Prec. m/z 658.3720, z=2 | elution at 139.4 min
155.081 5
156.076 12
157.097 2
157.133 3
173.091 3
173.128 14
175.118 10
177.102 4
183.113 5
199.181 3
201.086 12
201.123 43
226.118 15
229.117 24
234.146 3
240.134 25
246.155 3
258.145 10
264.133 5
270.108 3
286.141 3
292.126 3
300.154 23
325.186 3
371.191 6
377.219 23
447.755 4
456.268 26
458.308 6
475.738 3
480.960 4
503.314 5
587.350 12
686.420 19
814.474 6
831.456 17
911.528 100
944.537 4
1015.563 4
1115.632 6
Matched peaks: 175.118: y1+ +R, 246.155: y2+ +A, 458.308: y4+ +LV, 587.350: y5+ +E, 686.420: y6+ +V, 814.474: y7+ +Q, 911.528: y8+ +P, 456.268: y8++, 201.123: b2+ +LS, 258.145: b3+ +G, 447.755: y8-NH3++, 183.113: b2-H2O+, 240.134: b3-H2O+, 173.128: a2+, 226.118: internal PQ, 229.117: internal VE, 292.126: internal SGF, 325.186: internal PQV
Candidate: LSGFPQVELVAR
Est. probability: 0.99
Also possible: nothing close
PTMs: none | Chemical formula: C60H98N16O17 | Monoisotopic mass: 1314.7296 Da | Precursor error: -0.1 ppm | From protein: Cytochrome c-type biogenesis protein CycH (cycH, Q9I3M9) | Position in protein: 354-365 | Protein's organism: Pseudomonas aeruginosa | Measured neutral mass: 1314.729 Da

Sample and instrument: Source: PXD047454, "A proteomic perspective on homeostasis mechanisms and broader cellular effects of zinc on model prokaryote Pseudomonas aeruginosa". The sample material stems from Pseudomonas aeruginosa PAO1. Sample details: material: cells; medium: M9 minimal medium; time: 16 h (mid-log phase). Enzyme used for proteolysis: trypsin. Data acquired on Q Exactive.